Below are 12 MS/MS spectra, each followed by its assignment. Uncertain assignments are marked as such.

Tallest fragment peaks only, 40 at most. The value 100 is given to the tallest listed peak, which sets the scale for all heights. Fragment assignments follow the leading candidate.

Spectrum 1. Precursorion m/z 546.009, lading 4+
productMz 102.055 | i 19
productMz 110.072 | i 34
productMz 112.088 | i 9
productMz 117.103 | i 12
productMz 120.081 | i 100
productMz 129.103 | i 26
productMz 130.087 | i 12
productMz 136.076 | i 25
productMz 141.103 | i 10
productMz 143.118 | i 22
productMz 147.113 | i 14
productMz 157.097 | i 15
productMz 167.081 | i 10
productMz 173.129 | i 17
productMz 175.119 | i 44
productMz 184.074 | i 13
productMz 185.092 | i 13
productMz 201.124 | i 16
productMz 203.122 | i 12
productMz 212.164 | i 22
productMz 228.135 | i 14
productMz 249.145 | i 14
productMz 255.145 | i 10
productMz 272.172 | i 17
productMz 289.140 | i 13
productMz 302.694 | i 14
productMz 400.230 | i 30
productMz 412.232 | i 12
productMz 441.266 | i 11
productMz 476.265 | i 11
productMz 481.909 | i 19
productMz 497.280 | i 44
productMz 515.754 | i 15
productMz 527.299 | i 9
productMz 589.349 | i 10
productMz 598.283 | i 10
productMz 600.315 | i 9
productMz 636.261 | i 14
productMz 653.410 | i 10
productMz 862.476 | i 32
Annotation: y1 +R = 175.119, y4 +PAG = 400.230, y5 +P = 497.280, y5^2 = 249.145, b11^2 = 636.261, imm(H) = 110.072, imm(R-17) = 112.088, imm(F) = 120.081, imm(Y) = 136.076
Possible sequences:
  YRS[+79.9663]PTFSHSGAPLSNPPAGR with an M+2 precursor: 0.20
  YRSPTFSHS[+79.9663]GAPLSNPPAGR with an M+2 precursor: 0.10
  YRSPTFS[+79.9663]HSGAPLSNPPAGR with an M+2 precursor: 0.10
  Y[+79.9663]RSPTFSHSGAPLSNPPAGR with an M+2 precursor: 0.05
  something else: 0.55

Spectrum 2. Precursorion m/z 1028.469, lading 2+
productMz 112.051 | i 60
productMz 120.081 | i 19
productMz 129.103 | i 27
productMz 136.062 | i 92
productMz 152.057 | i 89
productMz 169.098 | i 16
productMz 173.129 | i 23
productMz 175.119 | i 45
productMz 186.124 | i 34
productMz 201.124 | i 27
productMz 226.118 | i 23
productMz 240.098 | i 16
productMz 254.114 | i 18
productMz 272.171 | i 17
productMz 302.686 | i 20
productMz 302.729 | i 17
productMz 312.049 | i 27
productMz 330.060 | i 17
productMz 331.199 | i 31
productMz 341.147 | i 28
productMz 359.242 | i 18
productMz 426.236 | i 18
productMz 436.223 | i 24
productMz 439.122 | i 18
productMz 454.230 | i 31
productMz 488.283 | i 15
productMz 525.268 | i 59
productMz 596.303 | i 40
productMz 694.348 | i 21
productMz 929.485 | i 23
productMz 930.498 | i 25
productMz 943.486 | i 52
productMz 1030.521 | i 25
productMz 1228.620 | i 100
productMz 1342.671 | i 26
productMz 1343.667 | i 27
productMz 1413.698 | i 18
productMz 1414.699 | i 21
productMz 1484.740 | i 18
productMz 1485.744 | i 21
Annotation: y1 +R = 175.119, y3 +AI = 359.242, y4 +E = 488.283, y8 = 943.486, y9 +S = 1030.521, y11 +PT = 1228.620, y12 +N = 1342.671, y13 +A = 1413.698, y14 +A = 1484.740, b4-18 = 439.122, y12 M+1 = 1343.667, y13 M+1 = 1414.699, y14 M+1 = 1485.744
Possible sequences:
  TS[+79.9663]TSIAANPTSPQTEEAIR with an M+2 precursor: 0.30
  TSTS[+79.9663]IAANPTSPQTEEAIR with an M+2 precursor: 0.25
  T[+79.9663]STSIAANPTSPQTEEAIR with an M+2 precursor: 0.15
  TST[+79.9663]SIAANPTSPQTEEAIR with an M+2 precursor: 0.10
  something else: 0.20

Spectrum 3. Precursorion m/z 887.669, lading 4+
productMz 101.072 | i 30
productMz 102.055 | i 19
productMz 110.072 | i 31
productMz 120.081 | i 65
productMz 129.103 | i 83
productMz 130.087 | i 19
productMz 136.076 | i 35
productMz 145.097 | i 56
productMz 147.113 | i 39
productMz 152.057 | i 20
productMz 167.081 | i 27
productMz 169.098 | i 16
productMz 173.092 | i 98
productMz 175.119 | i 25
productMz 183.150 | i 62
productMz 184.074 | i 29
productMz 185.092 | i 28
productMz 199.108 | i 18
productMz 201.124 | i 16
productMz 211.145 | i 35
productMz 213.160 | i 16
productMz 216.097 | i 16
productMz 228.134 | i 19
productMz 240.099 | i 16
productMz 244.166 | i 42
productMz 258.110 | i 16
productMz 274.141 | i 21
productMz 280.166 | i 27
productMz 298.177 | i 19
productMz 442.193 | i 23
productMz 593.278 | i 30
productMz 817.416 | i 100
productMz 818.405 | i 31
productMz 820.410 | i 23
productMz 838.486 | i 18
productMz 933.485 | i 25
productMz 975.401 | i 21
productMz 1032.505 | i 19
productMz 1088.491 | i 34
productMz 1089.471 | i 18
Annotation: y1 +K = 147.113, y7 = 817.416, y9 +SQ = 1032.505, b2 +TA = 173.092, b3 +T = 274.141, y1-18 = 129.103, y1-17 = 130.087, a2 = 145.097, internal EQPS = 442.193, imm(Q) = 101.072, imm(E) = 102.055, imm(H) = 110.072
Possible sequences:
  TATPS[+79.9663]EQPSASKTHLSEKEPAQQSQPTQEQSK with an M+2 precursor: 0.15
  TATPSEQPS[+79.9663]ASKTHLSEKEPAQQSQPTQEQSK with an M+2 precursor: 0.10
  TATPSEQPSASKTHLS[+79.9663]EKEPAQQSQPTQEQSK with an M+2 precursor: 0.10
  TATPSEQPSAS[+79.9663]KTHLSEKEPAQQSQPTQEQSK with an M+2 precursor: 0.10
  something else: 0.55

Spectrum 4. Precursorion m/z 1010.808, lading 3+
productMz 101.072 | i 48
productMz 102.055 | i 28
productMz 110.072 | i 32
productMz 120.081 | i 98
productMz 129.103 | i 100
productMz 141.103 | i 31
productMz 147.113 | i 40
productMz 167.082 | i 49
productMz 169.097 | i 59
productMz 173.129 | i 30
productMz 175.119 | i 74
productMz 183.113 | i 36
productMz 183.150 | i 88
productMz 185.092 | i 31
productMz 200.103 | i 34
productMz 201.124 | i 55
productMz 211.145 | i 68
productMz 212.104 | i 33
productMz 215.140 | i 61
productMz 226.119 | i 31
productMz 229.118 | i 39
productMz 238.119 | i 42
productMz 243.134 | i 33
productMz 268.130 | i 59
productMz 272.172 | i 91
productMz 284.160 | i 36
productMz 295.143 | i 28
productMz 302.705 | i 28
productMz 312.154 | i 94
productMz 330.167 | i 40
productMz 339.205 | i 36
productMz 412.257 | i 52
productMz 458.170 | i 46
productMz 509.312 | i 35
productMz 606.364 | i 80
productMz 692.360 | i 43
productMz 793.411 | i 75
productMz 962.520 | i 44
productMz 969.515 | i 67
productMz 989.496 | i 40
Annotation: y1 +K = 147.113, y7 = 793.411, b9 = 969.515, y1-18 = 129.103, b3-18^2 = 141.103, imm(Q) = 101.072, imm(E) = 102.055, imm(H) = 110.072, imm(F) = 120.081
Possible sequences:
  KLGHSEFGLPIQSAAPS[+79.9663]T[+79.9663]PGTPVDSTFK with an M+1 precursor: 0.10
  KLGHSEFGLPIQSAAPS[+79.9663]TPGT[+79.9663]PVDSTFK with an M+1 precursor: 0.10
  KLGHSEFGLPIQSAAPST[+79.9663]PGT[+79.9663]PVDSTFK with an M+1 precursor: 0.05
  KLGHSEFGLPIQS[+79.9663]AAPS[+79.9663]TPGTPVDSTFK with an M+1 precursor: 0.05
  something else: 0.70

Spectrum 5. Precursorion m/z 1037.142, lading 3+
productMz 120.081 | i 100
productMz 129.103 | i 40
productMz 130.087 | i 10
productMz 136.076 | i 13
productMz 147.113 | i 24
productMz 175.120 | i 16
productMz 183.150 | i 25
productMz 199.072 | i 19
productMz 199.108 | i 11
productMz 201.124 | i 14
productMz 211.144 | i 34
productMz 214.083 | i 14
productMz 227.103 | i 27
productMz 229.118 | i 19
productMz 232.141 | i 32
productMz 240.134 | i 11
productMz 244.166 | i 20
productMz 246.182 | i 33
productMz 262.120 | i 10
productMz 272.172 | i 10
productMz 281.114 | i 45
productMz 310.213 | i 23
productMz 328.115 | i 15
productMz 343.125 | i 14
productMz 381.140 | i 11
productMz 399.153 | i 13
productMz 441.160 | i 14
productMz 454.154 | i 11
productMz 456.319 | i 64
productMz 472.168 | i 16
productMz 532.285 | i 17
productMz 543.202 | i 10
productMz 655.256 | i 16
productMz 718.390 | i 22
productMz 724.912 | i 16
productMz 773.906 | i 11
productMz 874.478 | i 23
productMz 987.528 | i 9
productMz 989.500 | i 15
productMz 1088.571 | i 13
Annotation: y1 +R = 175.120, y2 +G = 232.141, y5 +GKD = 532.285, y7 +SV = 718.390, y9 +GV = 874.478, y10 +D = 989.500, y11 +V = 1088.571, b3-98 = 214.083, b4-98 = 343.125, b5-98 = 472.168, b6-98 = 543.202, internal PLV = 310.213
Possible sequences:
  SGS[+79.9663]EEAEDAPLVLDEQGNVVDGVSVGKDGR with an M+1 precursor: 0.50
  S[+79.9663]GSEEAEDAPLVLDEQGNVVDGVSVGKDGR with an M+1 precursor: 0.40

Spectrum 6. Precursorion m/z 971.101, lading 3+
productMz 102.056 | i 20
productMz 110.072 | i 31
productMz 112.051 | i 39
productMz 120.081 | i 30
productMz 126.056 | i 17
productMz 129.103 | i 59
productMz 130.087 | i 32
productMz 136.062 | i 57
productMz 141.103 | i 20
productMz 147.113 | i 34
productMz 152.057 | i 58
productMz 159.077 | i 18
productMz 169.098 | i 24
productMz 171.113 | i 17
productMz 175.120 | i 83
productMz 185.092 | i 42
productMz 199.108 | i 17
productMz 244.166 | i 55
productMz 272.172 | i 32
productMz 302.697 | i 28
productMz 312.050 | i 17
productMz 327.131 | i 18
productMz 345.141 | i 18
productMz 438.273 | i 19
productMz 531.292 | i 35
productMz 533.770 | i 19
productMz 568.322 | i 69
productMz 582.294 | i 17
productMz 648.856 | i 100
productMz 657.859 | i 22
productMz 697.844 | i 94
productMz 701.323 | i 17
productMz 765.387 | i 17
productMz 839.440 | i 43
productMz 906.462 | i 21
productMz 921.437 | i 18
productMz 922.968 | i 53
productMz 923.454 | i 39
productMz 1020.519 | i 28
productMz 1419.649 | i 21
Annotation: y1 +R = 175.120, y5 = 568.322, y8 +PSS = 839.440, b2-98 = 185.092, internal TEN-18 = 327.131, internal TEN = 345.141, imm(E) = 102.056, imm(H) = 110.072, imm(F) = 120.081
Possible sequences:
  T[+79.9663]TENGTPTPSAHQTSNGYFPSSPPAQR with an M+1 precursor: 0.10
  TTENGTPT[+79.9663]PSAHQTSNGYFPSSPPAQR with an M+1 precursor: 0.10
  TTENGT[+79.9663]PTPSAHQTSNGYFPSSPPAQR with an M+1 precursor: 0.10
  TTENGTPTPSAHQTSNGY[+79.9663]FPSSPPAQR with an M+1 precursor: 0.10
  something else: 0.60

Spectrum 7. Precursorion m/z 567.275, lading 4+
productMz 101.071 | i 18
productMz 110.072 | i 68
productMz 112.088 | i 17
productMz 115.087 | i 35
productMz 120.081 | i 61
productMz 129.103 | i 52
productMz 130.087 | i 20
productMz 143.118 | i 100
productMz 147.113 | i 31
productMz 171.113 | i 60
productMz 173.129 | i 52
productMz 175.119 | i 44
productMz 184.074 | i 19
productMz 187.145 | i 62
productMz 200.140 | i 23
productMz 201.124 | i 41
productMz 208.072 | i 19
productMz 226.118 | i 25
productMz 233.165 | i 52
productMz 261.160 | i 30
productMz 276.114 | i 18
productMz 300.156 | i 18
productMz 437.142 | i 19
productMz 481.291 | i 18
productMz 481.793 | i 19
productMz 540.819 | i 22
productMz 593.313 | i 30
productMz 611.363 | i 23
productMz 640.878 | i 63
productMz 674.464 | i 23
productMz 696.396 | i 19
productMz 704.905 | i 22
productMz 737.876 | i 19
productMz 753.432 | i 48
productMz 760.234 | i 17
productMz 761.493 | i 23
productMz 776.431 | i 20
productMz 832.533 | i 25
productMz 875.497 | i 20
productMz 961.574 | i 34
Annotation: y1 +R = 175.119, y6 = 611.363, y10^2 = 540.819, y12^2 +SL = 640.878, y13^2 +Q = 704.905, y14^2 +P = 753.432, b6 = 760.234, y13-17^2 = 696.396, b4-98 = 437.142, imm(Q) = 101.071, imm(H) = 110.072, imm(R-17) = 112.088
Possible sequences:
  DDHS[+79.9663]PQPQSLAIREPPKGGR with an M+1 precursor: 0.90

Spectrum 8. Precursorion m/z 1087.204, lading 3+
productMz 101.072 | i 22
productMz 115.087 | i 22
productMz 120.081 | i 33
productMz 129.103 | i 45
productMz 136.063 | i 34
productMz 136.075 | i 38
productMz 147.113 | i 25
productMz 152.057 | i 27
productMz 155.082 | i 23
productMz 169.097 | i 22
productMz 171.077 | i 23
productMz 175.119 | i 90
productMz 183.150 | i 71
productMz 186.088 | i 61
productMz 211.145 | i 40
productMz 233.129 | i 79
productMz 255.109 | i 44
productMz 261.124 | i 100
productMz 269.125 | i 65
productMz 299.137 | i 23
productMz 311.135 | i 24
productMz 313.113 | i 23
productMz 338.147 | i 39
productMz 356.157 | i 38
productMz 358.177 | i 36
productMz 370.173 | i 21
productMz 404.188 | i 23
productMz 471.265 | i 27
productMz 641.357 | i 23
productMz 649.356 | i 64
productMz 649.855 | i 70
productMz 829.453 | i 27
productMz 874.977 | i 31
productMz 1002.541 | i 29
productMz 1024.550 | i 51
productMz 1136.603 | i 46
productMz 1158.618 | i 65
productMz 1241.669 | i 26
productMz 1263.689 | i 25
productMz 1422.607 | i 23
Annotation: y1 +R = 175.119, y8 = 829.453, y12^2 = 649.356, b2 +AN = 186.088, y17-98^2 = 874.977, y20-98^2 = 1024.550, y23-98^2 = 1158.618, y25-98^2 = 1263.689, b3-18 = 255.109, b4-18 = 356.157, internal PGN = 269.125, internal PYP = 358.177, internal GNPT = 370.173, imm(Y) = 136.075, y12^2 M+1 = 649.855
Possible sequences:
  ANSTPYPLPGNPTTPLATS[+79.9663]PNTRPLANTSAR with an M+2 precursor: 0.75
  ANSTPYPLPGNPTTPLAT[+79.9663]SPNTRPLANTSAR with an M+2 precursor: 0.10
  something else: 0.15

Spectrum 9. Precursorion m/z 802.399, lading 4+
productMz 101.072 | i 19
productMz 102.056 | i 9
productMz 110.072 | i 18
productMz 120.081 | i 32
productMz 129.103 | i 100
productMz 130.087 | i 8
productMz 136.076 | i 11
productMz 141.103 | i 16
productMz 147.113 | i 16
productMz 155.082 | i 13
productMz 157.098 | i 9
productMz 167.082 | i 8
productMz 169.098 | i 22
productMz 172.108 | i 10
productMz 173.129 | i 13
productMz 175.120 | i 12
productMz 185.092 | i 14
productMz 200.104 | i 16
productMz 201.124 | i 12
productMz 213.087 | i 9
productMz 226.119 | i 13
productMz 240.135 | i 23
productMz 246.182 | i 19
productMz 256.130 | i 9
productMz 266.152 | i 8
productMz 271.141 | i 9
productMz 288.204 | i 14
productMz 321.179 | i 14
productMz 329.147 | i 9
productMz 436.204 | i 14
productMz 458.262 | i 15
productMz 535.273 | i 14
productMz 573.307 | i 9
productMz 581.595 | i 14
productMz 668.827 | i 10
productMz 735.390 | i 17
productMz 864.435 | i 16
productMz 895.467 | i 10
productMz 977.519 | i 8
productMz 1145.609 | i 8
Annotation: y1 +K = 147.113, y3 +SS = 321.179, y4 +D = 436.204, y5 +V = 535.273, y7 +SI = 735.390, y8 +E = 864.435, y9 +I = 977.519, y11 +PA = 1145.609, y11^2 = 573.307, y1-18 = 129.103, y1-17 = 130.087, b2-18 = 240.135, a1 = 102.056, imm(H) = 110.072, imm(Y) = 136.076
Possible sequences:
  EKSPPGYHDGRPVIM[+15.9949]VLS[+79.9663]PAIESIVDSSK with an M+2 precursor: 0.45
  EKS[+79.9663]PPGYHDGRPVIM[+15.9949]VLSPAIESIVDSSK with an M+2 precursor: 0.35
  EKSPPGY[+79.9663]HDGRPVIM[+15.9949]VLSPAIESIVDSSK with an M+2 precursor: 0.05

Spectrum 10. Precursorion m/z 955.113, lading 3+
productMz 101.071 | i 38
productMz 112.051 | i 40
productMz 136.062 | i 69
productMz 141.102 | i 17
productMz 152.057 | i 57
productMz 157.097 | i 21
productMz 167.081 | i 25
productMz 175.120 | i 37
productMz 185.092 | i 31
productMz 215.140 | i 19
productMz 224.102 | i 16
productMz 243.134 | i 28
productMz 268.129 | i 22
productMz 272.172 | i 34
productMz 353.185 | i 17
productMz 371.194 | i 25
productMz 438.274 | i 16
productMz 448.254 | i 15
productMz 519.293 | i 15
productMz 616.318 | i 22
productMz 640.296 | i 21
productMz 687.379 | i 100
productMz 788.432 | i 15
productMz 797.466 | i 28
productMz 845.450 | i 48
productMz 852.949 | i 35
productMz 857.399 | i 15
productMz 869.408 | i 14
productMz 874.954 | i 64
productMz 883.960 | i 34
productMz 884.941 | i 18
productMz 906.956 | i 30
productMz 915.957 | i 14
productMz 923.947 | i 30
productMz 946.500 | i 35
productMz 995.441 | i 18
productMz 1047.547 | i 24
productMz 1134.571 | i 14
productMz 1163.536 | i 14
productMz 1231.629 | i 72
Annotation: y1 +R = 175.120, y4 +SSV = 448.254, y5 +A = 519.293, y7 +PA = 687.379, y8 +T = 788.432, y9 +G = 845.450, y10 +T = 946.500, y11 +T = 1047.547, y12 +S = 1134.571, y13 +P = 1231.629, y13^2 = 616.318, b2 +IE = 243.134, b3 +Q = 371.194, b3-18 = 353.185, a2 = 215.140, internal PS-28 = 157.097, internal PS-18 = 167.081, internal PS = 185.092, imm(Q) = 101.071
Possible sequences:
  IEQPPSATGESAAGS[+79.9663]PAPSTTGTPAASSVR with an M+1 precursor: 0.65
  IEQPPSATGES[+79.9663]AAGSPAPSTTGTPAASSVR with an M+1 precursor: 0.10
  IEQPPSAT[+79.9663]GESAAGSPAPSTTGTPAASSVR with an M+1 precursor: 0.10
  something else: 0.15

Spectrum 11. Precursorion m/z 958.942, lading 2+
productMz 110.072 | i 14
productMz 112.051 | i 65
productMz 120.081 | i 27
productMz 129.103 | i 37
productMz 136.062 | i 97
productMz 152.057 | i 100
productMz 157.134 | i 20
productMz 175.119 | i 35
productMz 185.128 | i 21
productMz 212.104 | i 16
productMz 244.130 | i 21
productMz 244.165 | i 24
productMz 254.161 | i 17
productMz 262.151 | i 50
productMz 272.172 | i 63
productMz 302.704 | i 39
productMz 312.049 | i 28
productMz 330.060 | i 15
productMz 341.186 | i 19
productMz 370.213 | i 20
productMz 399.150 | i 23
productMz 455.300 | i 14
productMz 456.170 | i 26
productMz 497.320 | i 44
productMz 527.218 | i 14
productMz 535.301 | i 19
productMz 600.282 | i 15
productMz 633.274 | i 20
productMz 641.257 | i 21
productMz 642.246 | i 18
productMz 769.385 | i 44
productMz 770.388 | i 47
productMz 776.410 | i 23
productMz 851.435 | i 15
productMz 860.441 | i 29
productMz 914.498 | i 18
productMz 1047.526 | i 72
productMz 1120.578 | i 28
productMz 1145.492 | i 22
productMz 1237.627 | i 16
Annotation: y2 +PK = 244.165, y4 +PR = 497.320, b2 +AL = 185.128, b5 +AGG = 370.213, y1-18 = 129.103, a2 = 157.134
Possible sequences:
  ALAGGLGSGTAS[+79.9663]AGST[+79.9663]PRPK with an M+1 precursor: 0.20
  ALAGGLGSGTASAGS[+79.9663]T[+79.9663]PRPK with an M+1 precursor: 0.10
  ALAGGLGSGT[+79.9663]ASAGST[+79.9663]PRPK with an M+1 precursor: 0.05
  something else: 0.65

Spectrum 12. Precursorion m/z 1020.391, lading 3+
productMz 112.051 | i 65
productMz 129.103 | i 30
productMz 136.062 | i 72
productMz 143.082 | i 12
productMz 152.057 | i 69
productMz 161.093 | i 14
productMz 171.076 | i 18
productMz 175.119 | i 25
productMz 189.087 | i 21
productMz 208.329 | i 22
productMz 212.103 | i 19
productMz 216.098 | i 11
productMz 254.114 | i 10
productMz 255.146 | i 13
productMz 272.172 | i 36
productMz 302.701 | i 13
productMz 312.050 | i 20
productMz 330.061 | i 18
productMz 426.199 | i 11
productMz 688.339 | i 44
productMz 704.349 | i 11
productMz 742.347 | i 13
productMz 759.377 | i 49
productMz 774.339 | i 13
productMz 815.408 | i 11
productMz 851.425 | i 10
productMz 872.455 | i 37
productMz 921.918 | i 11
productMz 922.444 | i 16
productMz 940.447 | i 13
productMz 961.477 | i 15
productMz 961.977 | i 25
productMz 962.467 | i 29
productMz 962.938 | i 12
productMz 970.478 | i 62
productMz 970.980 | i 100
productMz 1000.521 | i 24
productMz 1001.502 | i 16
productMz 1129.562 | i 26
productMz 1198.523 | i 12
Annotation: nothing assigned
Possible sequences: no confident match

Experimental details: The sample under study is from Neurospora crassa. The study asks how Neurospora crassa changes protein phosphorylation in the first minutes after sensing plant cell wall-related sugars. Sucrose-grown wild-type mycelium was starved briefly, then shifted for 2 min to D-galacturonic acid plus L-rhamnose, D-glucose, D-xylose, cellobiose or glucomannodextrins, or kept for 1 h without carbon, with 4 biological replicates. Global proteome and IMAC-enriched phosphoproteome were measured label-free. Digestion was done with trypsin. Acquired on Q Exactive.